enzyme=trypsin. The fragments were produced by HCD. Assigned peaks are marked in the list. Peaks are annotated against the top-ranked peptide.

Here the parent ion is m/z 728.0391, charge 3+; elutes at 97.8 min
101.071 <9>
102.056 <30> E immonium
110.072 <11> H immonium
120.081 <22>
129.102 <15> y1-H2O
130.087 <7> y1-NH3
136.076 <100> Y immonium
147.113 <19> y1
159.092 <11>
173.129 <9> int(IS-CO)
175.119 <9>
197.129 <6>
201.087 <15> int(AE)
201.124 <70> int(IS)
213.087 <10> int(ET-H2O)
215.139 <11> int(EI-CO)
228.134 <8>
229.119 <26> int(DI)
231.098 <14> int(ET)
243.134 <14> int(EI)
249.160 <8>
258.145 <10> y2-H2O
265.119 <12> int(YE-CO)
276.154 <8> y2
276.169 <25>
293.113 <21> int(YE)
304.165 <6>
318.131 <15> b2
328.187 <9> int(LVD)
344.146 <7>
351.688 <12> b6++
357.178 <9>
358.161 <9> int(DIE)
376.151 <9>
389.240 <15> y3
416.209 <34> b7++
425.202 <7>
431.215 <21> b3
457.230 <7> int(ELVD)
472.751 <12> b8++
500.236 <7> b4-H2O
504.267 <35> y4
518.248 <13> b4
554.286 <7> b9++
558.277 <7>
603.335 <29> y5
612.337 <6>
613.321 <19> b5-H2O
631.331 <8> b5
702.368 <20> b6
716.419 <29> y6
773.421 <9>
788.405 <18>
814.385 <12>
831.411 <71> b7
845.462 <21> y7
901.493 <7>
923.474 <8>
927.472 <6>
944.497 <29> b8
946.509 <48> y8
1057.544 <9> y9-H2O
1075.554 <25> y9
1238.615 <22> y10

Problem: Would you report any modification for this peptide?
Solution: Yes. Mods: carbamylation on the N-terminus.

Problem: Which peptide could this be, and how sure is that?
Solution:
1. (+43.01)-HHISIAEIYETELVDIEK [0.99]

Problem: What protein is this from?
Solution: Alpha-soluble NSF attachment protein (NAPA, P54920), residues 123 to 140.

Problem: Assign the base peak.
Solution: The annotation at m/z 136.076 is Y immonium, which stands for the immonium ion of tyrosine.

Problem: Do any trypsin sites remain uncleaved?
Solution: There are none.